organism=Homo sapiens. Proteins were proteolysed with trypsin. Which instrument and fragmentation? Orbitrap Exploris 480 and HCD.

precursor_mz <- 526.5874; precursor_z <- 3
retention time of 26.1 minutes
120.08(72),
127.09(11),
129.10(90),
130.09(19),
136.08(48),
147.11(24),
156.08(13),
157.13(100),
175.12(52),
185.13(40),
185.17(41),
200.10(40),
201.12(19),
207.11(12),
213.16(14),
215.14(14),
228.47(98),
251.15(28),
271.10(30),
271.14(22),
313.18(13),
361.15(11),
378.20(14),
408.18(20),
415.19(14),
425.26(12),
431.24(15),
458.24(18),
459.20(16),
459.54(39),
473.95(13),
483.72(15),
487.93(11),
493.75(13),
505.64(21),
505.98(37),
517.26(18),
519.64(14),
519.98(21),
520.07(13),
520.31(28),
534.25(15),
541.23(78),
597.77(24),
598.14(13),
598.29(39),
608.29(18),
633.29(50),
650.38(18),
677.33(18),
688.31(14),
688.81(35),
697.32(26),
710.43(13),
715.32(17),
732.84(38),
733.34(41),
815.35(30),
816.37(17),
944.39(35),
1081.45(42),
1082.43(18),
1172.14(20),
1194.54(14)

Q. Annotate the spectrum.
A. a2 (157.13) | y8++ (541.23) | y10++ (633.29) | y8 (1081.45) | y12++ isotope (733.34) | b2 (185.13) | y12++ (732.84) | y7 (944.39) | y11-NH3++ (688.81) | y2 (271.10) | y6 (815.35) | y11++ (697.32) | y9++ (597.77) | int. AQA (271.14) | y6++ (408.18) | y11-H2O++ (688.31) | y9 (1194.54) | b3 (313.18)

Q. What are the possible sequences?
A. LAQALHEMREQHD
Confidence: 0.99

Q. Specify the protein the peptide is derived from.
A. Lamin-B1 (LMNB1, P20700), residues 242 to 254.

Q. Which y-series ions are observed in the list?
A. y2, y6, y7, y8, y9, y10, y11 and y12.

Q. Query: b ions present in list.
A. b2 and b3.